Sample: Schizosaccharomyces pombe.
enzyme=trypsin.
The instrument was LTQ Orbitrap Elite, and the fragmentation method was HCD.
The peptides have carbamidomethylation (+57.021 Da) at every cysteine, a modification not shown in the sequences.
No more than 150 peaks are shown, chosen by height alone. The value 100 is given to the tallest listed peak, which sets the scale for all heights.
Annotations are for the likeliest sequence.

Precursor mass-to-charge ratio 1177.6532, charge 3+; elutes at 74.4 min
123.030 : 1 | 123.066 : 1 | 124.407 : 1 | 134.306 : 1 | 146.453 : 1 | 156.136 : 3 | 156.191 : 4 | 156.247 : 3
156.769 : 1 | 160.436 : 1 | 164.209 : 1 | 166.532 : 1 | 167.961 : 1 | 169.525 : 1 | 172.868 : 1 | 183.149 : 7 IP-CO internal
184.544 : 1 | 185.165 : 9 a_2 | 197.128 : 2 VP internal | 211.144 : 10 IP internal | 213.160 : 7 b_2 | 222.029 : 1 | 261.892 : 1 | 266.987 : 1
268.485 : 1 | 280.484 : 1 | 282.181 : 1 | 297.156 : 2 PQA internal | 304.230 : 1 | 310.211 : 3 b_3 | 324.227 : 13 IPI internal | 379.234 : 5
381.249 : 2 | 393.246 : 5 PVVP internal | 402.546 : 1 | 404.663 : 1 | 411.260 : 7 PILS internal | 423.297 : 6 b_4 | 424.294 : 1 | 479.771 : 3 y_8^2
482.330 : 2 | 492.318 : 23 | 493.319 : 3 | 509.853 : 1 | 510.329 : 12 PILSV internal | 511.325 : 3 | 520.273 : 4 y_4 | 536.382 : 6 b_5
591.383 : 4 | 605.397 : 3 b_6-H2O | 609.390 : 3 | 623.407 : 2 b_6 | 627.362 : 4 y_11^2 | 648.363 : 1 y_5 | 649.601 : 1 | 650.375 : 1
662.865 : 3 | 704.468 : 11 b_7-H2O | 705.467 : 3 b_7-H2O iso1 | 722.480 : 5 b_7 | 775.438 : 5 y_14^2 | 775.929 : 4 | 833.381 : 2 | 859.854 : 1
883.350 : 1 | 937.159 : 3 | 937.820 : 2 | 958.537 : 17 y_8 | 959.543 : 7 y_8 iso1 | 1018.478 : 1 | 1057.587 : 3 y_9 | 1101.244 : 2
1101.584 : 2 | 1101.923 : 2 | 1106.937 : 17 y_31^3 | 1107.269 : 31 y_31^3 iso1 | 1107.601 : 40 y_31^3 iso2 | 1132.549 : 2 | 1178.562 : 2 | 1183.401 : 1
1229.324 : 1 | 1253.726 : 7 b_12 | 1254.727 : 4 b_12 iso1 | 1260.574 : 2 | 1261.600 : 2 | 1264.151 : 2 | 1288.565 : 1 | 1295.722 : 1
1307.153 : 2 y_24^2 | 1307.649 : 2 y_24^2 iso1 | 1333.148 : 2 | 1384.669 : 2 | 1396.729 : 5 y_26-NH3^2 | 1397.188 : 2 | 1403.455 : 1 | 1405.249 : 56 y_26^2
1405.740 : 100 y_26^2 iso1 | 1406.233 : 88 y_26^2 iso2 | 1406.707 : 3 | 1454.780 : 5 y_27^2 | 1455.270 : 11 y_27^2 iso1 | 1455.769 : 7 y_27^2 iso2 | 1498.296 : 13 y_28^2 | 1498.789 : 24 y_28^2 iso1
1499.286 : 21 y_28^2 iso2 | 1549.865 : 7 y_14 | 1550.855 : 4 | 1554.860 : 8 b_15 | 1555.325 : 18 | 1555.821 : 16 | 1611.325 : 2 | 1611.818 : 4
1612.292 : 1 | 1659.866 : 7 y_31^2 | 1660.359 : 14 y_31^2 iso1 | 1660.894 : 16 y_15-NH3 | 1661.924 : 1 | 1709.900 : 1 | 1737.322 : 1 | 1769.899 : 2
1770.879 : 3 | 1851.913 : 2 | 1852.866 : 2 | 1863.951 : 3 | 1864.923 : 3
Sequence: VIPILSVPVSTFETALGEQPQAPVVPNVKPFEK
Assignment confidence: very likely
PTMs: none
Precursor error: -1.7 ppm
Share of listed intensity explained: 76%
Cleavages seen: 15 of 32
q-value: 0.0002
Organism: Schizosaccharomyces pombe
Order not fixed by the main ion series: V1-I2, P8-V9, S10-F12, E13-A15, L16-Q19, P20-A22, P23-V24, P26-V28, P30-K33